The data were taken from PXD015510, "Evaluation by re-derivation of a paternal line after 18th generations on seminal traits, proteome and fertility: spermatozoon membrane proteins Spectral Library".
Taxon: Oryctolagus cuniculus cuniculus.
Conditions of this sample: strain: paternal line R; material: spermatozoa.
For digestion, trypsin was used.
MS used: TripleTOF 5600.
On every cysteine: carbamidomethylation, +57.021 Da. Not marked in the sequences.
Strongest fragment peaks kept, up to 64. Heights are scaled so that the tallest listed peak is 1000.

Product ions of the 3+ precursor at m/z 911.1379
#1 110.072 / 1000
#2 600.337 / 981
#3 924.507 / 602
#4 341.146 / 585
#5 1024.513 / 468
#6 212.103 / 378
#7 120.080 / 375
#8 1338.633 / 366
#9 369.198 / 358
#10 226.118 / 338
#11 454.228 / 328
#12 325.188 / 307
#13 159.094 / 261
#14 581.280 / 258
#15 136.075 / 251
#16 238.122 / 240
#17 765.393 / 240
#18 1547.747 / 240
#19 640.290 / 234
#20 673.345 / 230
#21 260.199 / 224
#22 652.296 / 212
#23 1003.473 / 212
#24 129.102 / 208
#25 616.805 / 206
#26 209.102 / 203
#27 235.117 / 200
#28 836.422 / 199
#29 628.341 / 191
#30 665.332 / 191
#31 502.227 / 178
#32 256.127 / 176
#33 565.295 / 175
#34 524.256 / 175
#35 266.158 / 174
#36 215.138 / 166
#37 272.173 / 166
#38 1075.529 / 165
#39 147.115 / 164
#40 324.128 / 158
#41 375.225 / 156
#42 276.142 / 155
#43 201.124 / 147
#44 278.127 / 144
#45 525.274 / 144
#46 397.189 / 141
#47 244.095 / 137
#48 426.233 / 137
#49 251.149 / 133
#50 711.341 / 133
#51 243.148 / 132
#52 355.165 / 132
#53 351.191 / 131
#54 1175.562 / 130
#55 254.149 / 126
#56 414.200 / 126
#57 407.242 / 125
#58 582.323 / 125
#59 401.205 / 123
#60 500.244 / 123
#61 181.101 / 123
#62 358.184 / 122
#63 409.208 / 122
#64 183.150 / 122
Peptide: TSAHKDAEALHALSDFIPNLPQDLK
ID confidence: confident
Modifications: none
Matched intensity: 46%
Bond coverage: 13 of 24
Organism: Oryctolagus cuniculus
Stretches of unproven order: T1-H4, D6-A7, E8-L10, S14-D15, F16-I17, P18-L20, P21-Q22
Peaks accounted for: 147.115 = y1 +K, 260.199 = y2 +L, 375.225 = y3 +D, 600.337 = y5 +PQ, 924.507 = y8 +PNL, 397.189 = b4, 525.274 = b5 +K, 711.341 = b7 +DA, 1024.513 = b10 +EAL, 581.280 = b11++ +H, 616.805 = b12++ +A, 673.345 = b13++ +L, 1547.747 = b15 +SD, 129.102 = y1-H2O, 582.323 = y5-H2O, 325.188 = int IPN, 341.146 = int PQD, 454.228 = int LPQD, 110.072 = imm(H), 120.080 = imm(F)